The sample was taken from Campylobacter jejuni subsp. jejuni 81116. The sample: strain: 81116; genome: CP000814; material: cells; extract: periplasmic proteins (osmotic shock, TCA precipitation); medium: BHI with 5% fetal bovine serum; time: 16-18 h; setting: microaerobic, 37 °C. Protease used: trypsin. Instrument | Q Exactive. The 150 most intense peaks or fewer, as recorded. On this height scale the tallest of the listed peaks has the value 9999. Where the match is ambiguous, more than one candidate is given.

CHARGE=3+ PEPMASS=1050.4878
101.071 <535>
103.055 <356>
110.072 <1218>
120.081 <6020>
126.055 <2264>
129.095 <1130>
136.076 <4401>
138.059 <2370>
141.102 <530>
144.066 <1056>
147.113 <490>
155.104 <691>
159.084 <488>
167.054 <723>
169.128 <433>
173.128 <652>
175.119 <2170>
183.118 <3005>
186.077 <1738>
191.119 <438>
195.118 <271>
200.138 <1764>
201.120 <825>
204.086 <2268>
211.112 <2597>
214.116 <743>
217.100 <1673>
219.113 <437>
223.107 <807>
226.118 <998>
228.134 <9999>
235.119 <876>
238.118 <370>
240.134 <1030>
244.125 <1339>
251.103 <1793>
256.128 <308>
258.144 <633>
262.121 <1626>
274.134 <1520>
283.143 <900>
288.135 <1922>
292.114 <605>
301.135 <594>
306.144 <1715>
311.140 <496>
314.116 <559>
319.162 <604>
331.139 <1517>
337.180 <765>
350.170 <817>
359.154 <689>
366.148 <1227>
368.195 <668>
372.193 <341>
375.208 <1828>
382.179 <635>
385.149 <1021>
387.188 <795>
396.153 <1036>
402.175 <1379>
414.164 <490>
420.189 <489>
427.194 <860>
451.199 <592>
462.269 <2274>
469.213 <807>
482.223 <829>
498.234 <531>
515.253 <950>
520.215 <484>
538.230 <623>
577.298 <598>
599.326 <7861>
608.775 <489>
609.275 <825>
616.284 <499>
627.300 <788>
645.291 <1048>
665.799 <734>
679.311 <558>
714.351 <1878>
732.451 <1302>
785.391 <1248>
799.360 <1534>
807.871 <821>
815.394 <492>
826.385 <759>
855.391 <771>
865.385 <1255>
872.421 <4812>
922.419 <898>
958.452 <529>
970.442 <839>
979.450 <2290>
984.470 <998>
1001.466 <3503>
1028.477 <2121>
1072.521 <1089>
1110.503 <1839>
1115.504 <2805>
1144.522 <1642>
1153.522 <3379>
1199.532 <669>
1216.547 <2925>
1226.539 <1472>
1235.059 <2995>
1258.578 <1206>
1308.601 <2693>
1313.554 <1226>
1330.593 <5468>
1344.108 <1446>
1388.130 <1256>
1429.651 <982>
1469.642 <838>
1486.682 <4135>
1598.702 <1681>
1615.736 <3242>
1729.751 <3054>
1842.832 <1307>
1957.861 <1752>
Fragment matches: 175.119 y1, 462.269 y4, 599.326 y5, 714.351 y6, 785.391 y7, 872.421 y8, 1001.466 y9, 1115.504 y10, 1216.547 y11, 608.775 y11²⁺, 1330.593 y12, 665.799 y12²⁺, 1429.651 y13, 1486.682 y14, 807.871 y15²⁺, 1729.751 y16, 865.385 y16²⁺, 1842.832 y17, 1028.477 y19²⁺, 1153.522 y21²⁺, 1235.059 y22²⁺, 1308.601 y23²⁺, 228.134 b2, 375.208 b3, 1344.108 b24²⁺, 855.391 y8-NH3, 1199.532 y11-NH3, 1313.554 y12-NH3, 1469.642 y14-NH3, 799.360 y15-NH3²⁺, 970.442 y18-NH3²⁺, 1144.522 y21-H2O²⁺, 1226.539 y22-NH3²⁺, 211.112 b2-NH3, 515.253 b5-H2O, 826.385 b7-NH3, 200.138 a2, 191.119 int. AF-CO, 214.116 int. VN, 219.113 int. AF, 223.107 int. YS-CO, 251.103 int. YS, 283.143 int. FY-CO, 288.135 int. FSA-H2O, 306.144 int. FSA, 311.140 int. FY, 350.170 int. SYV, 396.153 int. YSY-H2O, 414.164 int. YSY, 420.189 int. NFSA, 101.071 imm. Q, 110.072 imm. H, 120.081 imm. F, 136.076 imm. Y, 609.275 y11²⁺ isotope
Putative peptide: LNFSAFYSYVNLDQGVNTNESADHSTVR with an M+1 precursor
Match confidence: 90%
Mods: none
Chemical formula: C137H202N38O48
Monoisotopic mass: 3147.4534 Da
Cleavages seen: 21 of 27